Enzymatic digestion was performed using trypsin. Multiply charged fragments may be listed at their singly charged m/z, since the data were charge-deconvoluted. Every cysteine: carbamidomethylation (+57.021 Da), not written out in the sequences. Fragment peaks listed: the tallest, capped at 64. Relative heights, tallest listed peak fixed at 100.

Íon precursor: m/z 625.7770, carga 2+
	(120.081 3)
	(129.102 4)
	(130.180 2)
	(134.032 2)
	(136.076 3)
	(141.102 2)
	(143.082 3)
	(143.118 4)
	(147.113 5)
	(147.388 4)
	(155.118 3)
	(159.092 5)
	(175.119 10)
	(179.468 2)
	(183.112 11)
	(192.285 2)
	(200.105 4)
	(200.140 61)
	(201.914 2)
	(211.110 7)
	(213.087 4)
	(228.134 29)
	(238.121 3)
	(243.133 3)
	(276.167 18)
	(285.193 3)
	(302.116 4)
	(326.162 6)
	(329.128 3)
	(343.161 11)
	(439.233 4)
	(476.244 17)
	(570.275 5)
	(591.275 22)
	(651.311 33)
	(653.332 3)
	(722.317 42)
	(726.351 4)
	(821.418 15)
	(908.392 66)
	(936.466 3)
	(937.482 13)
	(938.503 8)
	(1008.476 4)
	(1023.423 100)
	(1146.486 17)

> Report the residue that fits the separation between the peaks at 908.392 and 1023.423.
Gap: 115.031 | Match: aspartate (D) | Residue mass: 115.027

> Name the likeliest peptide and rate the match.
NLDWMDAETR - firm

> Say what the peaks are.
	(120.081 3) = none
	(129.102 4) = none
	(130.180 2) = none
	(134.032 2) = none
	(136.076 3) = none
	(141.102 2) = none
	(143.082 3) = none
	(143.118 4) = none
	(147.113 5) = none
	(147.388 4) = none
	(155.118 3) = none
	(159.092 5) = W immonium
	(175.119 10) = y1
	(179.468 2) = none
	(183.112 11) = none
	(192.285 2) = none
	(200.105 4) = none
	(200.140 61) = a2
	(201.914 2) = none
	(211.110 7) = b2-NH3
	(213.087 4) = none
	(228.134 29) = b2
	(238.121 3) = none
	(243.133 3) = none
	(276.167 18) = y2
	(285.193 3) = none
	(302.116 4) = DW internal
	(326.162 6) = none
	(329.128 3) = none
	(343.161 11) = b3
	(439.233 4) = none
	(476.244 17) = y4
	(570.275 5) = none
	(591.275 22) = y5
	(651.311 33) = none
	(653.332 3) = none
	(722.317 42) = y6
	(726.351 4) = none
	(821.418 15) = none
	(908.392 66) = y7
	(936.466 3) = none
	(937.482 13) = none
	(938.503 8) = none
	(1008.476 4) = none
	(1023.423 100) = y8
	(1146.486 17) = none

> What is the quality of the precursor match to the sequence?
m/z (calc) = 625.7771; error = -0.2 ppm.